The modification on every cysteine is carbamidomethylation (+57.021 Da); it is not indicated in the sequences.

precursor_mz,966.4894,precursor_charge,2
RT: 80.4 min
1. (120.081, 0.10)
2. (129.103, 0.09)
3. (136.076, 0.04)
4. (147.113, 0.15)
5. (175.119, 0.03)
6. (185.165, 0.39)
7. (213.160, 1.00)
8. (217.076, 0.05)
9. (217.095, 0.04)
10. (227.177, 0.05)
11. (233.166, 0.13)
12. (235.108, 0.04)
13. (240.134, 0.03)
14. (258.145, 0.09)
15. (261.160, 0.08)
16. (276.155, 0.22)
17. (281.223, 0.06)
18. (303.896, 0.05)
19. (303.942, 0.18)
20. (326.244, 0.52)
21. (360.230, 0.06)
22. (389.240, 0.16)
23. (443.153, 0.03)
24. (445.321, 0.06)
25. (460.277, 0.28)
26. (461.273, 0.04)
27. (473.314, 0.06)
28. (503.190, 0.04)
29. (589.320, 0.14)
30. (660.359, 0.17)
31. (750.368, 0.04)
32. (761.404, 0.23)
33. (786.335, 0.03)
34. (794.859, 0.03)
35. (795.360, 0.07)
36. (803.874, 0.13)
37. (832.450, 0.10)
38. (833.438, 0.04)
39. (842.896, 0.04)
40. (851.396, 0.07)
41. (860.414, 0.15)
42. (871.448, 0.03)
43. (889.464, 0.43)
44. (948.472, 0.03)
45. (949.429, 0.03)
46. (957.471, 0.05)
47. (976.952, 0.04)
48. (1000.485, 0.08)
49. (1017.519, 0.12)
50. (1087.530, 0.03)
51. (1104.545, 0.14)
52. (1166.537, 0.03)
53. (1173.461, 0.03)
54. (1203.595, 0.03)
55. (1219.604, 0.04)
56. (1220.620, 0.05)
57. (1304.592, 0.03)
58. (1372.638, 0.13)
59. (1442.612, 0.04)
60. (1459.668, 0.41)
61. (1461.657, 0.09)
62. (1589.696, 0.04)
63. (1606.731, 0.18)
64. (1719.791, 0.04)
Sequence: VLLFSD[Dehydrated]GNSQGATAEAIEK (prob. 0.85)
Mods: dehydration on D6; Theoretical neutral mass: 1930.9636 Da; Mass error: +0.3 ppm; Share of listed intensity explained: 81%; Backbone bonds with an ion: 15 of 18; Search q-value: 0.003; Protein match: Collagen alpha-1(VI) chain (Col6a1, Q04857); Taxon: Mus musculus
Identified fragments: 147.113 is y(1), 276.155 is y(2), 389.240 is y(3), 460.277 is y(4), 589.320 is y(5), 660.359 is y(6), 761.404 is y(7), 832.450 is y(8), 889.464 is y(9), 1017.519 is y(10), 1104.545 is y(11), 1372.638 is y(14), 1459.668 is y(15), 1606.731 is y(16), 803.874 is y(16)^2, 860.414 is y(17)^2, 213.160 is b(2), 326.244 is b(3), 473.314 is b(4), 129.103 is y(1)-18, 258.145 is y(2)-18, 871.448 is y(9)-18, 1087.530 is y(11)-17, 1589.696 is y(16)-17, 794.859 is y(16)-18^2, 795.360 is y(16)-17^2, 185.165 is a(2), 445.321 is a(4), 227.177 is internal-LL, 233.166 is internal-LF-28, 235.108 is internal-FS, 261.160 is internal-LF, 461.273 is internal-LLFS, 120.081 is F immonium

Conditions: The sample comes from Mus musculus. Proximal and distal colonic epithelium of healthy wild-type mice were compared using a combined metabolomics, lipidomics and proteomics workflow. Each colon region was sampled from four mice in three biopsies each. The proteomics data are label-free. Recorded for this sample: genotype: wild type; health: healthy. Proteins were digested with trypsin. Fragmentation was carried out by HCD, with Q Exactive HF-X as the instrument.